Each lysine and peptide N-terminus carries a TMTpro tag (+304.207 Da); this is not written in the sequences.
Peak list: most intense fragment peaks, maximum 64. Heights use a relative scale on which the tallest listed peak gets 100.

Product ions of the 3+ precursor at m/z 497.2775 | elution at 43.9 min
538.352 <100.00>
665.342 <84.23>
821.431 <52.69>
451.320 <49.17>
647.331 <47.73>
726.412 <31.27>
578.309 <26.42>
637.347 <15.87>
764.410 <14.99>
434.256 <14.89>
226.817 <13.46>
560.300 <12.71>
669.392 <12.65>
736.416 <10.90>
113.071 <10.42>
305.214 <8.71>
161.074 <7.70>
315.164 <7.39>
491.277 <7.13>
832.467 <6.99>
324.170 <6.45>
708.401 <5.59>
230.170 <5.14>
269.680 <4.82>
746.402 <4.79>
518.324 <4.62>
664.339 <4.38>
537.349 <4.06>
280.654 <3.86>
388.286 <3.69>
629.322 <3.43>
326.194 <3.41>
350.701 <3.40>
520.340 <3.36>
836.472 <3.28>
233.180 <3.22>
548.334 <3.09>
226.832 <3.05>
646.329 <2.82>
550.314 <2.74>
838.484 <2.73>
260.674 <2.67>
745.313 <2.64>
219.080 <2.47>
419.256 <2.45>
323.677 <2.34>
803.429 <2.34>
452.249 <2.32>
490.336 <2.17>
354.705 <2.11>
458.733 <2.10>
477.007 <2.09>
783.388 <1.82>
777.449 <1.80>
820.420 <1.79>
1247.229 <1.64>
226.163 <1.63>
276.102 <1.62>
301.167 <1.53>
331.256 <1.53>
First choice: EGSSVGMSK
ID confidence: very strong, 99%
Modifications: only the fixed ones
Elemental formula: C50[13C]14H110N12[15N]4O21S
Precursor neutral mass: 1488.811 Da
Residues whose order the peaks leave open: none
Peak identities:
m/z 451.320: y1
m/z 226.163: y1++
m/z 538.352: y2
m/z 269.680: y2++
m/z 669.392: y3
m/z 726.412: y4
m/z 434.256: b1
m/z 491.277: b2
m/z 578.309: b3
m/z 665.342: b4
m/z 764.410: b5
m/z 821.431: b6
m/z 520.340: y2-H2O
m/z 260.674: y2-H2O++
m/z 326.194: y3-H2O++
m/z 708.401: y4-H2O
m/z 354.705: y4-H2O++
m/z 560.300: b3-H2O
m/z 647.331: b4-H2O
m/z 746.402: b5-H2O
m/z 550.314: a3
m/z 637.347: a4
m/z 736.416: a5
m/z 219.080: internal MS
m/z 276.102: internal GMS
m/z 305.214: cleaved tag

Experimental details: The proteins underwent trypsin digestion. MS/MS acquired on Orbitrap Fusion Lumos.